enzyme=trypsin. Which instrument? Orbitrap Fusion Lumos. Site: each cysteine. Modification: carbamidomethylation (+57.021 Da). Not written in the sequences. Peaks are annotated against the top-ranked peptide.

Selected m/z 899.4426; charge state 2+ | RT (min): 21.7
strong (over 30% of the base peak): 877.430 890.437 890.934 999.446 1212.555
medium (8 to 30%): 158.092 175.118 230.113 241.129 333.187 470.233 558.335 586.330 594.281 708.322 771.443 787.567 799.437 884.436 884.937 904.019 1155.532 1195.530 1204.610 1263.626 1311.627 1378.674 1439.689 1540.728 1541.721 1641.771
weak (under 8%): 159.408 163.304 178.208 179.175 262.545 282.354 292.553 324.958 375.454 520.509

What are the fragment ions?
175.12 -> y(1); 333.19 -> y(3); 594.28 -> y(6); 708.32 -> y(7); 999.45 -> y(9); 1155.53 -> y(11); 1212.56 -> y(12); 1311.63 -> y(13); 1439.69 -> y(14); 1540.73 -> y(15); 586.33 -> b(5); 799.44 -> b(8); 1204.61 -> b(11); 1378.67 -> b(13); 158.09 -> y(1)-NH3; 1195.53 -> y(12)-NH3; 241.13 -> b(2)-NH3; 470.23 -> b(4)-NH3; 558.34 -> a(5); 771.44 -> a(8); 890.44 -> precursor-H2O^2+; 890.93 -> precursor-NH3^2+; 230.11 -> int. TQ; 1541.72 -> y(15) iso1

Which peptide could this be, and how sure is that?
TRTQVGGVYQNSSSTGR
Est. probability: 99%
Next best: none close

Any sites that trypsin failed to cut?
1 in total, after R2.

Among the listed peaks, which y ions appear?
y1, y3, y6, y7, y9, y11, y12, y13, y14 and y15.